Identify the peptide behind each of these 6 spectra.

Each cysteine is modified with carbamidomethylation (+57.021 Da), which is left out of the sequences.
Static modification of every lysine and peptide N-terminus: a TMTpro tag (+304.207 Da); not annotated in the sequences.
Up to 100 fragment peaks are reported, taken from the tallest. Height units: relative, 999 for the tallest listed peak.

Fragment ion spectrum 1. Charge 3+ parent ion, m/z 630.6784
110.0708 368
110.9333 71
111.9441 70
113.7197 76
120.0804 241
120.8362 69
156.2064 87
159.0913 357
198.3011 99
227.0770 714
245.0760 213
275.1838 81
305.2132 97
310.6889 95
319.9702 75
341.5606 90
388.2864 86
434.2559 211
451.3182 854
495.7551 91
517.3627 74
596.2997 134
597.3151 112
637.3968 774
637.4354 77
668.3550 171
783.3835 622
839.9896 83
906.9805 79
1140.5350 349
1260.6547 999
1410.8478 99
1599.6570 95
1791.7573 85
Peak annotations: 159.0913 Imm-W | 245.0760 internal DE | 305.2132 tag ion | 310.6889 y2-NH3^2+ | 434.2559 b1 | 451.3182 y1 | 597.3151 b2 | 637.3968 y2 | 668.3550 b3 | 783.3835 b4 | 1140.5350 b7
Candidates, best first: {"EYADLDEIWK": "99%"}
Theoretical neutral mass: 1889.0068 Da | Explained intensity: 49%

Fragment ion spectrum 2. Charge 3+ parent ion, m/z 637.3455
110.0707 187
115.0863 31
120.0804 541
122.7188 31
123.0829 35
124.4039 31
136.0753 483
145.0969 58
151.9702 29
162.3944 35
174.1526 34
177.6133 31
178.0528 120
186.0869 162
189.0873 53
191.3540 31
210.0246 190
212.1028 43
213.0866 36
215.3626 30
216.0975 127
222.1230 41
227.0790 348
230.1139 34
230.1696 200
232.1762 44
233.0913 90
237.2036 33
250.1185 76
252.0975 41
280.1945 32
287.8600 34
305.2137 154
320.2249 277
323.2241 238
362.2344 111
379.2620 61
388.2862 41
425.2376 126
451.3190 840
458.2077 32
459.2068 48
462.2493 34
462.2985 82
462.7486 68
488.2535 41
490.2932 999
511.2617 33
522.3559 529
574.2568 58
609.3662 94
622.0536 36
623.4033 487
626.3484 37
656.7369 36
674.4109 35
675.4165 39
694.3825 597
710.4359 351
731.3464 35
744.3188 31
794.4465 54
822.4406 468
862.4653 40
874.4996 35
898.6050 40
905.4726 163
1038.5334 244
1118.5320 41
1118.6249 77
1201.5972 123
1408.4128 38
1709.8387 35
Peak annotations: 120.0804 Imm-F | 136.0753 Imm-Y | 186.0869 internal GQ | 189.0873 internal ST | 212.1028 internal QT-H2O | 216.0975 internal TN | 230.1139 internal QT | 305.2137 tag ion | 362.2344 b1 | 451.3190 y1 | 462.2985 a2 | 490.2932 b2 | 522.3559 y2 | 609.3662 a3 | 623.4033 y3 | 694.3825 b4 | 710.4359 y4 | 794.4465 a5 | 822.4406 b5 | 905.4726 b6-H2O
Candidates, best first: {"GQFGQTNYSTAK": "99%"}
Theoretical neutral mass: 1909.0191 Da | Explained intensity: 62%

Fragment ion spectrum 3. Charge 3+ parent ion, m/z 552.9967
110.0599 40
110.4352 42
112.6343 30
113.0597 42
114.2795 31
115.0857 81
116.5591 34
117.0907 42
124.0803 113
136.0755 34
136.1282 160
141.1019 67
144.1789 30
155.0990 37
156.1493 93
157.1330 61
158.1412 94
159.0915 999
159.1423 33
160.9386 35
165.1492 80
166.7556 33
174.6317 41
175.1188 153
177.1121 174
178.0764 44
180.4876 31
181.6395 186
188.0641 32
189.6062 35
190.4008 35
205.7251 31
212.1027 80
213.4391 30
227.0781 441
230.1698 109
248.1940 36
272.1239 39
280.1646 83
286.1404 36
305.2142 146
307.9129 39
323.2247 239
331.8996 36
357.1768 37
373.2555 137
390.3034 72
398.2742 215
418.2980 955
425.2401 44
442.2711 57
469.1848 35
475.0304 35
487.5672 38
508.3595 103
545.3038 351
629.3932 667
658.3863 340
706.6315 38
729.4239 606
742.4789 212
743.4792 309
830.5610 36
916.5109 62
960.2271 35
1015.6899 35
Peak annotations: 159.0915 Imm-W | 175.1188 y1 | 212.1027 internal PN | 272.1239 internal GDV | 286.1404 internal IGD | 305.2142 tag ion | 357.1768 internal AIGD | 373.2555 y3 | 390.3034 a1 | 418.2980 b1 | 545.3038 y5 | 629.3932 b3 | 658.3863 y6 | 729.4239 y7 | 742.4789 b4
Candidates, best first: {"LPNLWAIGDVVR": "99%"}
Theoretical neutral mass: 1655.9684 Da | Explained intensity: 55%

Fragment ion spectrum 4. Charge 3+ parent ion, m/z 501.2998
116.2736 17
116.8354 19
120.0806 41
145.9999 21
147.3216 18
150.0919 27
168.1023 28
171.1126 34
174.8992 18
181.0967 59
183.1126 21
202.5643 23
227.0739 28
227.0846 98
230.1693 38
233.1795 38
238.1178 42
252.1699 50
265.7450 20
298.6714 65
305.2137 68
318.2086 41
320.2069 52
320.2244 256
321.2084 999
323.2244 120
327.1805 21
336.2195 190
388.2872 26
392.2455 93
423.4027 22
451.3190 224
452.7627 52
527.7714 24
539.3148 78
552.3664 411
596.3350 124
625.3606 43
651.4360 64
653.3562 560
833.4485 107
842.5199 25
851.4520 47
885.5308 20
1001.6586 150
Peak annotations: 120.0806 Imm-F | 305.2137 tag ion | 392.2455 b1 | 451.3190 y1 | 539.3148 b2 | 552.3664 y2 | 596.3350 b3 | 625.3606 a4 | 651.4360 y3 | 653.3562 b4 | 833.4485 b6-H2O | 851.4520 b6
Candidates, best first: {"SFGGPTVTK": "99%"}
Theoretical neutral mass: 1500.8797 Da | Explained intensity: 41%

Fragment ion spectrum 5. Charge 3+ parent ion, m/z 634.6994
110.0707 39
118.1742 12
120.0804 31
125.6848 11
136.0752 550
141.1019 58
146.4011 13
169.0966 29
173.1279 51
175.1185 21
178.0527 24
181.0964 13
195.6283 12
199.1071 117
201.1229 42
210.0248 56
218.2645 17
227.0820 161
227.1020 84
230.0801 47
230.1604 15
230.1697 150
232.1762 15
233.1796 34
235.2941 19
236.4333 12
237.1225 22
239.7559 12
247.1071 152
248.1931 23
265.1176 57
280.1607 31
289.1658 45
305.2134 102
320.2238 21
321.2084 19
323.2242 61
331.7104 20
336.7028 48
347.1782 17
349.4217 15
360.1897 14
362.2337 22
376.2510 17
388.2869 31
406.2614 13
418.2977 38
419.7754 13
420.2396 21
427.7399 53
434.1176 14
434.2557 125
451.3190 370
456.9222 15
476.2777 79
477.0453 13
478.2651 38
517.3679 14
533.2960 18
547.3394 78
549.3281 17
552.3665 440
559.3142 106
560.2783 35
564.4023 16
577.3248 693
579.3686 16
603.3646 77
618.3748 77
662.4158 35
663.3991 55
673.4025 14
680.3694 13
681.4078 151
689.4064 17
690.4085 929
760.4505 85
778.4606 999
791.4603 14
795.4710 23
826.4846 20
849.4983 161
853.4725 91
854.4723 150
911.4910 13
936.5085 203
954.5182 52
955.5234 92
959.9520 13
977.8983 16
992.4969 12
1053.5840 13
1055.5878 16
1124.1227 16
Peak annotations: 136.0752 Imm-Y | 141.1019 internal AP-CO | 169.0966 internal AP | 173.1279 internal TV-CO | 199.1071 internal PE-CO | 201.1229 internal TV | 227.1020 internal PE | 237.1225 internal YT-CO | 247.1071 internal YT-H2O | 265.1176 internal YT | 305.2134 tag ion | 362.2337 b1 | 451.3190 y1 | 476.2777 b2 | 549.3281 a3 | 552.3665 y2 | 559.3142 b3-H2O | 577.3248 b3 | 662.4158 a4 | 663.3991 y3-H2O | 681.4078 y3 | 690.4085 b4 | 760.4505 y4-H2O | 778.4606 y4 | 849.4983 y5 | 853.4725 b5 | 936.5085 b6-H2O | 954.5182 b6 | 1053.5840 b7
Candidates, best first: {"GNTLYTVAPETK": "99%"}
Theoretical neutral mass: 1901.0755 Da | Explained intensity: 73%

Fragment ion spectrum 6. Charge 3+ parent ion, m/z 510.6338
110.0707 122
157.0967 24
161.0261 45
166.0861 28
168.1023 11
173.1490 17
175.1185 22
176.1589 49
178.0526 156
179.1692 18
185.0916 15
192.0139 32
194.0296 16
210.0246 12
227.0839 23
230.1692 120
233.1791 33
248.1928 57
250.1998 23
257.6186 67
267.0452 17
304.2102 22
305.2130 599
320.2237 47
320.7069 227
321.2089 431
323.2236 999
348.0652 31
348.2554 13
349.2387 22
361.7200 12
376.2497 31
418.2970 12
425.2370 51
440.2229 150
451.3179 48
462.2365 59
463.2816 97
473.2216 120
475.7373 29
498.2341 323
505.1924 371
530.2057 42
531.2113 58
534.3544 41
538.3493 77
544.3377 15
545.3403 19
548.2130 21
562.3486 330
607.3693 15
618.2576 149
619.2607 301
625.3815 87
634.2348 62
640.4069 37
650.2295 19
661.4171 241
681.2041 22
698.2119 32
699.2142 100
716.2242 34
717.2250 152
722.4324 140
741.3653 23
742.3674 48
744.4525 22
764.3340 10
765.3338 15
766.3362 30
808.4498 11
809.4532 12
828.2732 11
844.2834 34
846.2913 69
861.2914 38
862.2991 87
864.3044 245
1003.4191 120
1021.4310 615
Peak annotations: 305.2130 tag ion | 348.2554 a1 | 361.7200 y4^2+ | 376.2497 b1 | 451.3179 y1 | 463.2816 b2 | 534.3544 a3 | 538.3493 y2 | 544.3377 b3-H2O | 562.3486 b3 | 607.3693 y3-H2O | 625.3815 y3 | 661.4171 b4 | 722.4324 y4 | 744.4525 b5-CH4SO | 808.4498 b5
Candidates, best first: {"ASVVM[Oxidation]PSSK": "90%"}
Theoretical neutral mass: 1528.8780 Da | Explained intensity: 22%

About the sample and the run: Digestion: trypsin. Measurements were performed with Orbitrap Exploris 480 as the instrument. Where isotope peaks gave a fragment's charge, it was converted to its singly charged m/z.